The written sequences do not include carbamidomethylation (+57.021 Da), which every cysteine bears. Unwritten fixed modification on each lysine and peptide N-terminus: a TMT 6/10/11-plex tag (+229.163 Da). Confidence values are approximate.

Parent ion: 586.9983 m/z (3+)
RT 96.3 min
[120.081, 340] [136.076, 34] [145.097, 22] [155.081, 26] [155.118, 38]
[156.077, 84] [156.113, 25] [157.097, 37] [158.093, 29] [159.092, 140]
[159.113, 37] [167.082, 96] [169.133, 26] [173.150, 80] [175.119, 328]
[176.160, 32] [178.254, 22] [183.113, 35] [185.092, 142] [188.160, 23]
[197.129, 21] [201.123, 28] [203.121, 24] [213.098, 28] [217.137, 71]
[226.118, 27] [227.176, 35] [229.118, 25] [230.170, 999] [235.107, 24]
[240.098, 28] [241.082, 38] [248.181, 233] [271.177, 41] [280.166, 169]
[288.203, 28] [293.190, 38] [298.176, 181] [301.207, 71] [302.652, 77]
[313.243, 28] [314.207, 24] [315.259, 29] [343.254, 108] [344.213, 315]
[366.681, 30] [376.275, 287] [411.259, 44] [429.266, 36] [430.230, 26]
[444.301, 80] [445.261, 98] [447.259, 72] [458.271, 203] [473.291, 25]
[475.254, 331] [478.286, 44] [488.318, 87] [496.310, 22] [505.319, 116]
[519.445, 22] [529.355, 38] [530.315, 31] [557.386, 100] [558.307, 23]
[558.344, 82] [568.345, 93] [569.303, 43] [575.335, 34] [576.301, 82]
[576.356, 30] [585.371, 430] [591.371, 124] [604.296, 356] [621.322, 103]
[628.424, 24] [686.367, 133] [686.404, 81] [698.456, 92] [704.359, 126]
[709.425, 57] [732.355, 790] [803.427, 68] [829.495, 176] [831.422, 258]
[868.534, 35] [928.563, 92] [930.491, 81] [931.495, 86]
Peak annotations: 157.10 -> internal PS-CO | 158.09 -> y1-NH3 | 167.08 -> internal PS-H2O | 175.12 -> y1 | 183.11 -> internal SL-H2O | 185.09 -> internal PS | 201.12 -> internal SL | 227.18 -> internal LL | 230.17 -> intact tag | 271.18 -> y2-NH3 | 280.17 -> internal IPS-H2O | 288.20 -> y2 | 293.19 -> y5(2+) | 298.18 -> internal IPS | 314.21 -> internal SLL | 344.21 -> b1 | 411.26 -> internal IPSL | 447.26 -> a2 | 475.25 -> b2 | 488.32 -> y4 | 505.32 -> y9-H2O(2+) | 568.35 -> y5-NH3 | 576.30 -> a3 | 585.37 -> y5 | 604.30 -> b3 | 698.46 -> y6 | 704.36 -> a4 | 732.36 -> b4 | 803.43 -> a5 | 829.50 -> y7 | 831.42 -> b5 | 928.56 -> y8 | 930.49 -> b6 | 931.50 -> b6 isotope
Sequence: NMEQVVMIPSLLR 99%
Molecular formula: C74[13C]4H136N19[15N]O21S2
Calculated mass: 1757.9735 Da
Share of listed intensity explained: 62%
Bond coverage: 11 of 12
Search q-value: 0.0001
Taxon: Mus musculus
Neutral mass: 1757.973 Da
Order not fixed by the main ion series: S10-L11

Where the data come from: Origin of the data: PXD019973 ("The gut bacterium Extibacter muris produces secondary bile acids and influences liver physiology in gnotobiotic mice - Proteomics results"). Origin (species): Mus musculus. Experimental condition: material: liver. enzyme=trypsin. Instrument used: Q Exactive HF.